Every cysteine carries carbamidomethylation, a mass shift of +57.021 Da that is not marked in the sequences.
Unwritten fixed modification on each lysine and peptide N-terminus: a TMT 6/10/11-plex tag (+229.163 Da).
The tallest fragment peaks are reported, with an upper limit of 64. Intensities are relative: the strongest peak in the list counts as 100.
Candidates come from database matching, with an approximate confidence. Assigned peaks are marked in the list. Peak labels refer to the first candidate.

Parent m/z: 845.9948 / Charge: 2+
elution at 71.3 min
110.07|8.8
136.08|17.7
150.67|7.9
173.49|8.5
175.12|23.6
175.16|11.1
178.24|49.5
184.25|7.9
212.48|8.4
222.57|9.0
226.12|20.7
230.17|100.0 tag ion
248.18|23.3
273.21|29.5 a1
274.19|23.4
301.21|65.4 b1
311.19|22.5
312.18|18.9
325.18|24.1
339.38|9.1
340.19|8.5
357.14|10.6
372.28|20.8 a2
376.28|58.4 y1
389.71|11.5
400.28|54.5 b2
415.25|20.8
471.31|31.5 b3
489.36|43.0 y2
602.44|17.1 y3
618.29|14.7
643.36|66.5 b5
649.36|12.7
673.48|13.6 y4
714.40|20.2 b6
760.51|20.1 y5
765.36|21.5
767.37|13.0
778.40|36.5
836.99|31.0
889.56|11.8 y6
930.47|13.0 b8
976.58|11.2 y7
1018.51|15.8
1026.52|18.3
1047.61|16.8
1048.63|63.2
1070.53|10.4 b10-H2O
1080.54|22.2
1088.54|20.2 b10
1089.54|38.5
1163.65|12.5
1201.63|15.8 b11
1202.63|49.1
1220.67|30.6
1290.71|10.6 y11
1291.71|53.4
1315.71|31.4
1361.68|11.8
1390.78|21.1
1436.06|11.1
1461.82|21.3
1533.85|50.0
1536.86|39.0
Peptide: AVAGDASESALLK with an M+1 precursor (probable)
Modified residues: only the fixed ones
Molecular formula: C68[13C]8H130N16[15N]2O24
Calculated monoisotopic mass: 1688.9714 Da
Matched intensity: 39%
Backbone bonds with an ion: 11 of 12
Neutral mass: 1689.975 Da (M+1 peak)
Residues whose order the peaks leave open: G4-D5
Another precursor seems to contribute: AVVEEM(+15.99)QGLLK (2+), giving 1089.54 [b8] | 1202.63 [b9] | 1291.71 [y9] | 1315.71 [b10] | 1390.78 [y10]

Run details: The sample analysed here came from Felis catus. Sample details: material: kidney medulla. The proteins had been digested by trypsin. Acquisition instrument: Orbitrap Fusion Lumos.